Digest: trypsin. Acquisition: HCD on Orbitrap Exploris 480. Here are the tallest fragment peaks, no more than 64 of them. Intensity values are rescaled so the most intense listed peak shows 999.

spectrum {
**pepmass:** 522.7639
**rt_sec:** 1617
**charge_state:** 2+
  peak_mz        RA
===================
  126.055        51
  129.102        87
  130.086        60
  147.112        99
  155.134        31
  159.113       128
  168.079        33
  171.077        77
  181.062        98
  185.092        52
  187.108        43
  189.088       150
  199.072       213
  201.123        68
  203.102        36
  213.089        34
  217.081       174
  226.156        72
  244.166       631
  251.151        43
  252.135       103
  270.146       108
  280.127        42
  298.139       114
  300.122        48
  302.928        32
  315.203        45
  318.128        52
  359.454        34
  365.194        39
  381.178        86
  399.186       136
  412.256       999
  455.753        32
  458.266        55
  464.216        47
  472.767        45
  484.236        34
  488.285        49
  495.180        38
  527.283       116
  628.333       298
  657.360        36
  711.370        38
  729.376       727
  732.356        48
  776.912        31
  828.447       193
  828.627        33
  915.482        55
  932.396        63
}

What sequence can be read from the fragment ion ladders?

The precursor at m/z 522.7639 with charge 2+ has a neutral mass of 1043.513 Da.

y ladder, read from the C-terminal end, beginning with water plus a proton (19.018):
y1 147.112: +128.094 = K
y2 244.166: +97.054 = P
y3 315.203: +71.037 = A
y4 412.256: +97.053 = P
y5 527.283: +115.027 = D
y6 628.333: +101.050 = T
y7 729.376: +101.043 = T
y8 828.447: +99.071 = V
y9 915.482: +87.035 = S
Spacing between the final y ion and MH+: 129.04 = E

With a calculated mass of 1043.514 Da, ESVTTDPAPK is the matched peptide.

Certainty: 99%
Matched peaks: {"129.102": "y1-H2O", "130.086": "y1-NH3", "147.112": "y1", "159.113": "int(SV-CO)", "185.092": "int(DP-CO)", "187.108": "int(SV)", "189.088": "a2", "199.072": "b2-H2O", "201.123": "int(VT)", "203.102": "int(TT)", "213.089": "int(DP)", "217.081": "b2", "226.156": "y2-H2O", "244.166": "y2", "298.139": "b3-H2O", "300.122": "int(TTD-H2O)", "315.203": "y3", "318.128": "int(TTD)", "365.194": "y7^2+", "381.178": "int(DPAP)", "399.186": "b4-H2O", "412.256": "y4", "527.283": "y5", "628.333": "y6", "711.370": "y7-H2O", "729.376": "y7", "828.447": "y8", "915.482": "y9"}